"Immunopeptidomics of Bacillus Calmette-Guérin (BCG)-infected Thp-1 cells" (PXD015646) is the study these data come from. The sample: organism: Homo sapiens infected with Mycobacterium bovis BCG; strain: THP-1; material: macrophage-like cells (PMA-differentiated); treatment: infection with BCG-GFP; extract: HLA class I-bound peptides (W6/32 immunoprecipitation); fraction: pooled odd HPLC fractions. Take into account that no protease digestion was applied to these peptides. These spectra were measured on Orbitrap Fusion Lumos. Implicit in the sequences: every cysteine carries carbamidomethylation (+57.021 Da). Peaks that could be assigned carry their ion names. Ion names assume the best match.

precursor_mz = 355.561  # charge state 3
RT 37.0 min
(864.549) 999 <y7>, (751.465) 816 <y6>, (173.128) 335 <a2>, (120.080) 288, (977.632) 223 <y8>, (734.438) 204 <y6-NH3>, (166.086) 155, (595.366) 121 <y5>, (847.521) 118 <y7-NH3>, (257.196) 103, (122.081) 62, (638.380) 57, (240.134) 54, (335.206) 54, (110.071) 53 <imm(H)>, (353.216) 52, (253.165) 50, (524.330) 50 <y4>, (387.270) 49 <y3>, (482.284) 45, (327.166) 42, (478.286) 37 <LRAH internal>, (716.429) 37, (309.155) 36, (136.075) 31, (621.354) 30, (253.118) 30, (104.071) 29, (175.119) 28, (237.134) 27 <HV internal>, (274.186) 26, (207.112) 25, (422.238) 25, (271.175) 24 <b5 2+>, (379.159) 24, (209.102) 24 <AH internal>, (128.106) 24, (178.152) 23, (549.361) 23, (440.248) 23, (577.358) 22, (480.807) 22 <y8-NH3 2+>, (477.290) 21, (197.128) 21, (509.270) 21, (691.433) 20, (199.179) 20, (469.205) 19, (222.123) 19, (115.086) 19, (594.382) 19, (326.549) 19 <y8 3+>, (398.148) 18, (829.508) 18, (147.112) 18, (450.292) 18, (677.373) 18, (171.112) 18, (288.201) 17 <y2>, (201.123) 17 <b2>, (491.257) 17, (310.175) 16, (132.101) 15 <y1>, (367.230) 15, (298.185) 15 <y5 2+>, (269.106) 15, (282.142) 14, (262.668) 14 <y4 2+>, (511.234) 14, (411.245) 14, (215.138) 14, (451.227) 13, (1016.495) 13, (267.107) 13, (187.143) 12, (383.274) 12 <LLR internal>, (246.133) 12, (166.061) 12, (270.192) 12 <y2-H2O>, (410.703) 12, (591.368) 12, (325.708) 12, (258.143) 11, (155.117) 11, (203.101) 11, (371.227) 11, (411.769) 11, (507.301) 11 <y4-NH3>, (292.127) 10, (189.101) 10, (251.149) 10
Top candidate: SLLRAHVRL (confident, 99%)
Modified residues: none
Elemental formula: C47H85N17O11
Calculated monoisotopic mass: 1063.6614 Da
Matched intensity: 62%
Cleavages seen: 8 of 8
Source protein: Transcription factor Sp2 (SP2, Q02086)
Location: 540-548
Order taken from the database: none